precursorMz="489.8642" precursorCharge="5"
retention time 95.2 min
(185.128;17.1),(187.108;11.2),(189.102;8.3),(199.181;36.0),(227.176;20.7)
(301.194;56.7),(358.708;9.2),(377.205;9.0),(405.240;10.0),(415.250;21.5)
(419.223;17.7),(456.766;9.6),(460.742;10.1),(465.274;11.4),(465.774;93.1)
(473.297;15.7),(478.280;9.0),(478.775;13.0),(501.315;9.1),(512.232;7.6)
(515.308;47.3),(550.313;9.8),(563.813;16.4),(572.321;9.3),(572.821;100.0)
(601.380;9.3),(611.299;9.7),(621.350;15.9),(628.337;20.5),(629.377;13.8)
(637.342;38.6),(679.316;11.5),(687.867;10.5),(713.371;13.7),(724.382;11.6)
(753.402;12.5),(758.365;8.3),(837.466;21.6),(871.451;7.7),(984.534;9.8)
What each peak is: y1 (185.13); y4 (601.38); y4++ (301.19); y5++ (358.71); y6++ (415.25); y7++ (465.77); y8++ (515.31); y9++ (572.82); y10++ (637.34); y11++ (687.87); b2 (227.18); b7 (724.38); b8 (837.47); b9 (984.53); y7-H2O++ (456.77); y9-H2O++ (563.81); y10-H2O++ (628.34); a2 (199.18)
Candidate sequences:
1. ILVM(+15.99)HGGLFSTEDVTLDHIR(+10.01)R(+10.01) - 98%
Modifications: oxidation on M4, a heavy SILAC label on R20 and a heavy SILAC label on R21
Molecular formula: C94[13C]12H173N23[15N]8O32S
Calculated mass: 2444.2749 Da
Precursor mass error: +4.0 ppm
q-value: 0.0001
Source protein: protein-serine/threonine phosphatase (PpD3, Q9VH81)
Location: 370-390
Organism: Drosophila melanogaster
Order taken from the database: V3-G7, H18-R20

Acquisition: Sample origin: Drosophila melanogaster. Cleaved with trypsin. Setup: Q Exactive Plus, HCD.